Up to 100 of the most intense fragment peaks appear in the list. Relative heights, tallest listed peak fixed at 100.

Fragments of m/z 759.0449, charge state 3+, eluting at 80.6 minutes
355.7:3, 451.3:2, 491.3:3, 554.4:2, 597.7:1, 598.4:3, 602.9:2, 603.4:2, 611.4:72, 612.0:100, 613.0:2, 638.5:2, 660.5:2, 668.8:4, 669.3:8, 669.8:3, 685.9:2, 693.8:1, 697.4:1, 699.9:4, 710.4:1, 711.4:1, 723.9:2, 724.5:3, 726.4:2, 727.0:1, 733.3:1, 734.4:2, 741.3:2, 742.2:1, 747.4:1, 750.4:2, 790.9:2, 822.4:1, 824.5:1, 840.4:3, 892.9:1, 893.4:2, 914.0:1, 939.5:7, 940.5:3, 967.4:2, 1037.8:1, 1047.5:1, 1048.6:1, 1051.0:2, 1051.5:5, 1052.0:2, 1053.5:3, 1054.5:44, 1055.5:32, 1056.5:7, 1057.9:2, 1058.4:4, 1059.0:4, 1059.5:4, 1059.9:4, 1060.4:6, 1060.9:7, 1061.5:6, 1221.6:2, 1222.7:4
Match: [TMTpro]-WFGEDDPWVERPNPAR, 99%
Modifications: a TMTpro tag on the N-terminus; Molecular formula: C98[13C]7H148N26[15N]2O29; Theoretical neutral mass: 2274.1143 Da; Explained intensity: 43%; Bonds covered: 7 of 15; Order not shown by the fragments: F2-G3, E4-D5, P7-E10, P12-A15
Matched peaks:
ion	m/z
y6^2+	355.7
b1	491.3
y5	554.4
y10^2+	611.4
y11^2+	668.8
y13^2+	790.9
b5	939.5
b5 13C	940.5
b15^2+	1051.0
b6	1054.5
b6 13C	1055.5

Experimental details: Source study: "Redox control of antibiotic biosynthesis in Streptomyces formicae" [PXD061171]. Origin (species): Streptomyces formicae. Experimental condition: material: whole-cell biomass; medium: SFM agar; time: 5 days growth. Enzyme: trypsin. The measurements used Orbitrap Eclipse as the mass spectrometer and CID for fragmentation. MS2 resolution: low (0.5 m/z tolerance).